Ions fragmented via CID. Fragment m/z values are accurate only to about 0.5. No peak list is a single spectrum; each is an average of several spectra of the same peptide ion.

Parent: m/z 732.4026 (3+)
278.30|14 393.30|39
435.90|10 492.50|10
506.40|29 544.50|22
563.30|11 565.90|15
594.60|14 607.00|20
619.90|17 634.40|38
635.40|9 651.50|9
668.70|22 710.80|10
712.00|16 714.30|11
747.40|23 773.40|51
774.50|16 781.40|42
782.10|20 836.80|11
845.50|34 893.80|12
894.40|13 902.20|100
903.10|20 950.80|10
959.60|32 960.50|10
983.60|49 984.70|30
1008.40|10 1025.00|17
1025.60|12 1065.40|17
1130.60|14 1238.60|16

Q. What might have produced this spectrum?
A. LPPGPTPLPIFGNFLQIDMK
How sure: almost certain
Next best: none

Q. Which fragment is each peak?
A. y2 278.30, y3 393.30, b9(2+) 435.90, b10(2+) 492.50, y4 506.40, b6 563.30, b11(2+) 565.90, b12(2+) 594.60, y10(2+) 607.00, y5 634.40, y5 isotope 635.40, b13(2+) 651.50, y12(2+) 712.00, y6 747.40, b8 773.40, b8 isotope 774.50, b15(2+) 781.40, b16(2+) 845.50, y7 894.40, b17(2+) 902.20, b18-H2O(2+) 950.80, b18(2+) 959.60, b10 983.60, b10 isotope 984.70, y8 1008.40, b19(2+) 1025.00, y9 1065.40, b11 1130.60

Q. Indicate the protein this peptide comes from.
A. Cytochrome P450 2C12, female-specific (Cyp2c12, P11510), residues 29 to 48.